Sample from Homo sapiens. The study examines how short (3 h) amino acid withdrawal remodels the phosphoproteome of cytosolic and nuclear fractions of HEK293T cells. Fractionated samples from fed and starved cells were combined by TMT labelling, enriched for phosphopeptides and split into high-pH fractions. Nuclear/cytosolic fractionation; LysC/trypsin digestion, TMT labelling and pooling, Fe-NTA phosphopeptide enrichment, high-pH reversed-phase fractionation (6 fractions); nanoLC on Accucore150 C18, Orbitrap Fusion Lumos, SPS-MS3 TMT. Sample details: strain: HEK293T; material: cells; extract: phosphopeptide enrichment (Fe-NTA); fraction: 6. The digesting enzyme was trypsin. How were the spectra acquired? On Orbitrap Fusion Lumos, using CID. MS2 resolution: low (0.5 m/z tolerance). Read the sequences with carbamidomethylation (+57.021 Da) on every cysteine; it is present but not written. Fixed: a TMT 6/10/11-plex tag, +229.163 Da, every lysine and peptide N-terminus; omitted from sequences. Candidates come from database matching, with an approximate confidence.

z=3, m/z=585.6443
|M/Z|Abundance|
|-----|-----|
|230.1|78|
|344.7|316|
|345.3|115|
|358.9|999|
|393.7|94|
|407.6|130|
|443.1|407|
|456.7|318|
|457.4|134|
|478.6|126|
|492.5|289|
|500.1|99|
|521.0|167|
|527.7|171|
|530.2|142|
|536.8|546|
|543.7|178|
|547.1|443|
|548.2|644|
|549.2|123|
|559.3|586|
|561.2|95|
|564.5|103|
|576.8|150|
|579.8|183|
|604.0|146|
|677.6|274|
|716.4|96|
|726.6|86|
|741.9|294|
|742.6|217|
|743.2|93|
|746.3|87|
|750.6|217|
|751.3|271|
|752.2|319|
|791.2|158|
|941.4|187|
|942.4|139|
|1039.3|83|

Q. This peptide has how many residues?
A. A total of 11 residues.

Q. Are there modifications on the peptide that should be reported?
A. Yes. The peptide carries the following: phosphorylation on S7.

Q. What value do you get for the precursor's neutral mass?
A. It is 1753.911 Da, since (m/z − 1.00728) × 3 gives that value.

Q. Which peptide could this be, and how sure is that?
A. KEPVAGS[+79.9663]PFER (prob. 0.99)

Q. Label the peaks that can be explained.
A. b3++ (407.6); b4++ (456.7); b5++ (492.5); b6++ (521.0); y4-H2O+ (530.2); y4+ (548.2); y4+ isotope (549.2); a1+ (559.3); precursor-H2O+++ (579.8); b8-H3PO4++ (604.0); b9-H3PO4++ (677.6); b2+ (716.4); b9++ (726.6); b10-H3PO4++ (741.9); b10++ (791.2); y9-H3PO4+ (941.4); y9+ (1039.3)

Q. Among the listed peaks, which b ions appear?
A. b2, b3, b4, b5, b6, b9 and b10.

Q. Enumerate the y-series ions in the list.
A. y4 and y9.